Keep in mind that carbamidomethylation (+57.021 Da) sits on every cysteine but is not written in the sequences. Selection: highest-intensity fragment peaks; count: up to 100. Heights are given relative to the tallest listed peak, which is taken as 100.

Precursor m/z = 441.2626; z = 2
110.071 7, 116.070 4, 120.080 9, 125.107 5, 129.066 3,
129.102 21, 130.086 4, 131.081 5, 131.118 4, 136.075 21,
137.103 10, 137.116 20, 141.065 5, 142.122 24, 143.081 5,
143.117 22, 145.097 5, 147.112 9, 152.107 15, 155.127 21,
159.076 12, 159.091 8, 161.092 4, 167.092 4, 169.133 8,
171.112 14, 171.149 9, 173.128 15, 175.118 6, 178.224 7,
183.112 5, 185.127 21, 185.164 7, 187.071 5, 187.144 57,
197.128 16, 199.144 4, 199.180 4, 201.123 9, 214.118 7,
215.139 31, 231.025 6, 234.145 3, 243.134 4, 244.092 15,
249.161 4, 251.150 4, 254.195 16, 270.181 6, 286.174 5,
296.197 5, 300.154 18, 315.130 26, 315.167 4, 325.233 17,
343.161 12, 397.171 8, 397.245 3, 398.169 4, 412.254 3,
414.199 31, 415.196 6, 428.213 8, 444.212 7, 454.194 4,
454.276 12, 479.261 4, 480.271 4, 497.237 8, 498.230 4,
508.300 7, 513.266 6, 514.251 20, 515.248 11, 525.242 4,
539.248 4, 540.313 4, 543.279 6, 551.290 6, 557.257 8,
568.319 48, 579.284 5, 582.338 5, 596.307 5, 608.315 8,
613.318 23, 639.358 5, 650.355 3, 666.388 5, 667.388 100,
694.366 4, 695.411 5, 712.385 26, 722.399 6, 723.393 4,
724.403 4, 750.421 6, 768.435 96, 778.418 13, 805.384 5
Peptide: LTVNEAVK(+8.01) (99%)
PTMs: a heavy SILAC label on K8
Monoisotopic mass: 880.5109 Da
Matched intensity: 47%
From protein: Plectin (PLEC, Q15149)
Neutral mass: 880.511 Da
Residues whose order the peaks leave open: none
Ion assignments:
- 155.127: y1
- 254.195: y2
- 325.233: y3
- 454.276: y4
- 568.319: y5
- 667.388: y6
- 768.435: y7
- 215.139: b2
- 137.116: y1-H2O
- 551.290: y5-NH3
- 650.355: y6-NH3
- 750.421: y7-H2O
- 197.128: b2-H2O
- 296.197: b3-H2O
- 187.144: a2
- 300.154: EAV internal
- 315.130: NEA internal
- 315.167: TVN internal
- 343.161: VNE internal
- 414.199: VNEA internal
- 444.212: TVNE internal

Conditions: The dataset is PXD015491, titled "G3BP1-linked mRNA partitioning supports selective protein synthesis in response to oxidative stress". The biological material was derived from Homo sapiens. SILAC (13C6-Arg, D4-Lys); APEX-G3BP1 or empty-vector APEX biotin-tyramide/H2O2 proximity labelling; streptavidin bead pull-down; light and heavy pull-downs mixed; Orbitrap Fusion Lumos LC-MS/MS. Sample conditions: strain: PC-3; material: cells; extract: streptavidin pull-down of APEX-biotinylated proteins; silac mix: light empty-vector APEX control and heavy APEX-G3BP1. Digestion protease: trypsin. Acquired on Orbitrap Fusion Lumos with HCD.